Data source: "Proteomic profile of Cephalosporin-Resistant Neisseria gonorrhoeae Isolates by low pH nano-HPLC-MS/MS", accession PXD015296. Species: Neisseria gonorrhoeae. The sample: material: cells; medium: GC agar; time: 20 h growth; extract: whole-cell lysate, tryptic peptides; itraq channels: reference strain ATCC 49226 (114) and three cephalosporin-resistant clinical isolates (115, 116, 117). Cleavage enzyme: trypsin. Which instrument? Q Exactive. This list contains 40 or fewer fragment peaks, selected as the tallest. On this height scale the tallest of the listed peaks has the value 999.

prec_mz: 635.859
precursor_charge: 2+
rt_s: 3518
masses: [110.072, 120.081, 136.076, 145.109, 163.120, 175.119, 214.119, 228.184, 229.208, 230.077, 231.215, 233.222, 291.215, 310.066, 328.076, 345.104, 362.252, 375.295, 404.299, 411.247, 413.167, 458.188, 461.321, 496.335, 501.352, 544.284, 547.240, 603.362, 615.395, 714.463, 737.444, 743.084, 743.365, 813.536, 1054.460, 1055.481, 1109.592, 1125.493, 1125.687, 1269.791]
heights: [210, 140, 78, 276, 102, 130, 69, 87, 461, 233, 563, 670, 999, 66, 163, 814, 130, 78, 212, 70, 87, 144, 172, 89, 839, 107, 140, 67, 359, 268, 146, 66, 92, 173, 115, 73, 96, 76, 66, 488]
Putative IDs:
  DNDLVVNPLK[iTRAQ4plex] | confident, 99%
Calculated monoisotopic mass: 1269.7051 Da
Explained intensity: 49%
Assignments: y(1) = 291.215 | y(3) = 501.352 | b(3) = 345.104 | y(4) = 615.395 | tag ion = 145.109 | y(5) = 714.463 | b(2) = 230.077 | y(2) = 404.299 | y(6) = 813.536 | b(3)-NH3 = 328.076 | b(4) = 458.188 | internal VN = 214.119